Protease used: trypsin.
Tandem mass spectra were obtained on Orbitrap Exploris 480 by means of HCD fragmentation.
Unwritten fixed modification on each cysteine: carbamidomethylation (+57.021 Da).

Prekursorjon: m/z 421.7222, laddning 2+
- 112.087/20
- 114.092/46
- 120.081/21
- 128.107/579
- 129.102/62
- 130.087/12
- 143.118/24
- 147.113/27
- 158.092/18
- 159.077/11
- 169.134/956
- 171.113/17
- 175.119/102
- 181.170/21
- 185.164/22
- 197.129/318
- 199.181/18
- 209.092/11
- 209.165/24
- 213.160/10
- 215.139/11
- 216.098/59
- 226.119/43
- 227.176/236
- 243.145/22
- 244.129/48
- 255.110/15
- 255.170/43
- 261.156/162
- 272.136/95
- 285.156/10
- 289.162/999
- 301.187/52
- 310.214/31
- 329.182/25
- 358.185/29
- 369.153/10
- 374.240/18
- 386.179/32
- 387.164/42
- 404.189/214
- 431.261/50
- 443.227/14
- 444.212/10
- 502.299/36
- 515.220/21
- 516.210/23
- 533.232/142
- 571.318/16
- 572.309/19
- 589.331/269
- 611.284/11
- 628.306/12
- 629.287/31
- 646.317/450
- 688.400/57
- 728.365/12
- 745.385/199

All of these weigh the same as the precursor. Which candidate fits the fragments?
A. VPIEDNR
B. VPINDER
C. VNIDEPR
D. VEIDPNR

Answer: A (VPIEDNR). Counting the matched b and y ions gives 7 for A, 5 for B, 1 for C and 2 for D.

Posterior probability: 0.90
Alternative assignments: PVIEDNR, 0.10
Marked peaks (first sequence): 289.162 y2; 169.134 a2; 646.317 y5; 197.129 b2; 404.189 y3; 533.232 y4; 175.119 y1; 272.136 y2-NH3; 387.164 y3-NH3; 386.179 y3-H2O; 310.214 b3; 629.287 y5-NH3; 516.210 y4-NH3; 515.220 y4-H2O; 112.087 imm. R-NH3; 158.092 y1-NH3; 628.306 y5-H2O